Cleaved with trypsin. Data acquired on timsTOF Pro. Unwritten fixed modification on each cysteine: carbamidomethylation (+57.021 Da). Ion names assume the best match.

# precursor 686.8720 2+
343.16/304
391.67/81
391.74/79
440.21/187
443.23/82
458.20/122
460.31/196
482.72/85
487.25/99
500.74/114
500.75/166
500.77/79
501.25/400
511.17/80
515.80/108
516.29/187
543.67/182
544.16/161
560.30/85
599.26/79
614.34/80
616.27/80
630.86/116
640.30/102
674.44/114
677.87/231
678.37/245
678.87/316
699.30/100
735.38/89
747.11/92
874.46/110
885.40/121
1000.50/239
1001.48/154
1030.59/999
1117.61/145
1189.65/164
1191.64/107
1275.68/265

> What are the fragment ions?
460.31 [y4], 674.44 [y6 +TL], 1030.59 [y9 +PMQ], 515.80 [y9(2+)], 1117.61 [y10 +S], 1275.68 [y12 +SA], 343.16 [b4], 440.21 [b5 +P], 699.30 [b7 +MQ], 677.87 [parent-H2O(2+)], 678.37 [parent-NH3(2+)], 458.20 [internal-PMQT], 678.87 [parent-NH3(2+) iso1]

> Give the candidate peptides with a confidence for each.
1. PSASPMQTLSIIK - firm, 99%